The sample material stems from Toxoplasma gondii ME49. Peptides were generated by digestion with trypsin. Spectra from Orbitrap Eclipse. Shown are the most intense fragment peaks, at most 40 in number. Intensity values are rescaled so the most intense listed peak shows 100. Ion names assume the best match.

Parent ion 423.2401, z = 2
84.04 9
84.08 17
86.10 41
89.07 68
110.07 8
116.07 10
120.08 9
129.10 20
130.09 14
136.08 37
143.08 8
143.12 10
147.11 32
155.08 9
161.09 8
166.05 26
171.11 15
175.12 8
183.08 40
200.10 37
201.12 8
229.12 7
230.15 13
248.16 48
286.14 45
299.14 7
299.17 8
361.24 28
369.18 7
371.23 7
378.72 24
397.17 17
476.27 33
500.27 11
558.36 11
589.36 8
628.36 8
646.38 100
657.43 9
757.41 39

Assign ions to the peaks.
y1 +K 147.11, y2 +T 248.16, y3 +L 361.24, y4 +D 476.27, y5 +I 589.36, y6 +G 646.38, b2 +AQ 200.10, y1-H2O 129.10, y1-NH3 130.09, y2-H2O 230.15, y6-H2O 628.36, y7-NH3 757.41, y7-H2O^2 378.72, b2-NH3 183.08, GI-CO internal 143.12, GI internal 171.11, ID-CO internal 201.12, ID internal 229.12, GID internal 286.14, QGI internal 299.17, imm. Q-NH3 84.04, imm. K-NH3 84.08, imm. L/I 86.10

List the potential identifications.
1. AQGIDLTK [almost certain, 99%]